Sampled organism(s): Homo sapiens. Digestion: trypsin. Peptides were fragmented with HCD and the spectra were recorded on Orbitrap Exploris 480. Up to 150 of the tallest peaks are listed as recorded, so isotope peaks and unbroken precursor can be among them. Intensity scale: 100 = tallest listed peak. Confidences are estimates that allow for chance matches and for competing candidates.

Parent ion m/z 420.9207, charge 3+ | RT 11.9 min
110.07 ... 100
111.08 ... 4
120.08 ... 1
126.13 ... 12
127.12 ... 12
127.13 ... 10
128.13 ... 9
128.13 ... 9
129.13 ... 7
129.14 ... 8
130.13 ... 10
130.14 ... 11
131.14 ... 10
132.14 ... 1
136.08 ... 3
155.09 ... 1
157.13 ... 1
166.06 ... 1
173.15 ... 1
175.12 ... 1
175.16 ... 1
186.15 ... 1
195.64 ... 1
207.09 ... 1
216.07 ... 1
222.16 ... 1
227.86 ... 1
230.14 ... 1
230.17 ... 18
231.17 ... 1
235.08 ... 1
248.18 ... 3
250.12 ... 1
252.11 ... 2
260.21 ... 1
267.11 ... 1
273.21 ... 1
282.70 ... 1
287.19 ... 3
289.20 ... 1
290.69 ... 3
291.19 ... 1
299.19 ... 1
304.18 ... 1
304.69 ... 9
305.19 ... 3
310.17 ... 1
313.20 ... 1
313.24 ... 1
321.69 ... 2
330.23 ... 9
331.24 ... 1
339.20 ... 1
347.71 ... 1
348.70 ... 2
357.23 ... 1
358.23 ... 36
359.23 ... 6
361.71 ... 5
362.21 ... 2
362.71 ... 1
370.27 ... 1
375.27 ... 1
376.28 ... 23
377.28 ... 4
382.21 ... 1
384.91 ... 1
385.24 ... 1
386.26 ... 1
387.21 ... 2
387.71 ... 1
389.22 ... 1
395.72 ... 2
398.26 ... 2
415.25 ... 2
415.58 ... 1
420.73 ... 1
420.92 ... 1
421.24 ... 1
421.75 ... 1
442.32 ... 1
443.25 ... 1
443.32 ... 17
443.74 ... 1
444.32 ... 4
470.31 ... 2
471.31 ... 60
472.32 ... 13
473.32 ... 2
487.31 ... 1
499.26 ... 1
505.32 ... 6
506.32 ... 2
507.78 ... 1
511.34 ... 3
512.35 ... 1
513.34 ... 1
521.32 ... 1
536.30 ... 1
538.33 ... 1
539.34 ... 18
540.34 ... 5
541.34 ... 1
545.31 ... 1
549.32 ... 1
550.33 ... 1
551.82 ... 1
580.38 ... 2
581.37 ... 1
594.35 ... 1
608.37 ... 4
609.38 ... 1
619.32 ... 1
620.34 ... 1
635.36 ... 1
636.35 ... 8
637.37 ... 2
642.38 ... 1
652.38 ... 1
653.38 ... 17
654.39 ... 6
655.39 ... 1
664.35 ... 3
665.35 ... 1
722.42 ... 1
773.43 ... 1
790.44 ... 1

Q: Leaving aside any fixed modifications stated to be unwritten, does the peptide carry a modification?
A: Yes, as follows: a TMT 6/10/11-plex tag on the N-terminus and a TMT 6/10/11-plex tag on K7.

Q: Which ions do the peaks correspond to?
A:
y1: 376.28
y2: 539.34
y3: 653.38
y4: 790.44
y4++: 395.72
b1: 287.19
b2: 358.23
b3: 471.31
b4: 608.37
b4++: 304.69
b5: 722.42
b5++: 361.71
y2-H2O: 521.32
y3-NH3: 636.35
y4-NH3++: 387.21
a2: 330.23
a3: 443.32
a4: 580.38
precursor-NH3+++: 415.25
precursor+++: 420.92
int. HN: 252.11
H immonium: 110.07
Y immonium: 136.08
whole tag: 230.17
tag reporter: 126.13
tag reporter: 127.12
tag reporter: 127.13
tag reporter: 128.13
tag reporter: 128.13
tag reporter: 129.13
tag reporter: 129.14
tag reporter: 130.13
tag reporter: 130.14
tag reporter: 131.14
H immonium iso1: 111.08
tag reporter iso1: 132.14
whole tag iso1: 231.17
b4++ iso1: 305.19
b2 iso1: 359.23
y1 iso1: 377.28
y4-NH3++ iso1: 387.71
precursor-NH3+++ iso1: 415.58
a3 iso1: 444.32
b3 iso1: 472.32
b3 iso2: 473.32
y2 iso1: 540.34
y2 iso2: 541.34
y3 iso1: 654.39
y3 iso2: 655.39

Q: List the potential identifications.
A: (tmt)-GALHNYK(tmt)
Reliability: high